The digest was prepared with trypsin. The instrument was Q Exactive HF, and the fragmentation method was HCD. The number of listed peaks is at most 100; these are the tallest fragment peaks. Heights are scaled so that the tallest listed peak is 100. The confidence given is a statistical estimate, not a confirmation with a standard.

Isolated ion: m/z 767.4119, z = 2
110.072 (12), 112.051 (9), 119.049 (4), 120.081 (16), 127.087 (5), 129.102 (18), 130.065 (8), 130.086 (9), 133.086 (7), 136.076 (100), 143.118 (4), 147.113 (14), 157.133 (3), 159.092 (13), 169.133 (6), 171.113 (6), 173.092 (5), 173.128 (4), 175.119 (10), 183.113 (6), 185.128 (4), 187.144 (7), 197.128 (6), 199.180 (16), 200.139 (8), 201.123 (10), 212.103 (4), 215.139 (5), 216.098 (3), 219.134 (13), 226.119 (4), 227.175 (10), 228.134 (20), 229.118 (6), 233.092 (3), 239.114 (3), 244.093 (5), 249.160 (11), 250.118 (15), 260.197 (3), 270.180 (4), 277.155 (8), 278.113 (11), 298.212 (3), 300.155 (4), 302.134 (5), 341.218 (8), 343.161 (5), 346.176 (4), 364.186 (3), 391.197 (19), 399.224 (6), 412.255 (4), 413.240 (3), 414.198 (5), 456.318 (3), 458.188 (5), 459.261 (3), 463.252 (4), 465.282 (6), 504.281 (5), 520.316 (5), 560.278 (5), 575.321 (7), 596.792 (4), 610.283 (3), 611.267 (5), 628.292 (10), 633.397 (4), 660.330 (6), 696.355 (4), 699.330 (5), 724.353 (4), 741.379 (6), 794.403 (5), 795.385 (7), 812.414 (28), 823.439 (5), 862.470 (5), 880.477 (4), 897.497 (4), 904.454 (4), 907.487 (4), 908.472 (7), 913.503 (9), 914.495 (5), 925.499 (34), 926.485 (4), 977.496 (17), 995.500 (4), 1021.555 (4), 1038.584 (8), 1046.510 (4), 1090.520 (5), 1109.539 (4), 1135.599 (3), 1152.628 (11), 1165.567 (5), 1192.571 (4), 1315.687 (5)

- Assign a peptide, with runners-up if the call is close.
  1) LGVENDIALLNYLS, 0.99

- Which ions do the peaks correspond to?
  immonium Y at 136.08, a2 at 143.12, b2 at 171.11, y2-H2O at 201.12, y2 at 219.13, b3 at 270.18, internal IAL at 298.21, internal DIA at 300.16, internal LLN at 341.22, internal VEN at 343.16, y3-H2O at 364.19, internal LNY at 391.20, b4 at 399.22, internal ALLN at 412.26, internal DIAL at 413.24, internal NDIA at 414.20, internal VEND at 458.19, internal LLNY at 504.28, b6-H2O at 610.28, b6-NH3 at 611.27, b6 at 628.29, b7-NH3 at 724.35, b7 at 741.38, b8-H2O at 794.40, b8-NH3 at 795.39, b8 at 812.41, b9-H2O at 907.49, b9-NH3 at 908.47, b9 at 925.50, y9 at 1021.56, b10 at 1038.58, y10 at 1135.60, b11 at 1152.63, b12 at 1315.69

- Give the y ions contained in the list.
  y2, y9 and y10.

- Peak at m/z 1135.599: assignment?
  m/z 1135.599 corresponds to y10, i.e. the last 10 residues (NDIALLNYLS), charge 1+.

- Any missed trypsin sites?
  Zero missed sites.

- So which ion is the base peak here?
  That peak, m/z 136.076, is immonium Y: the immonium ion of tyrosine.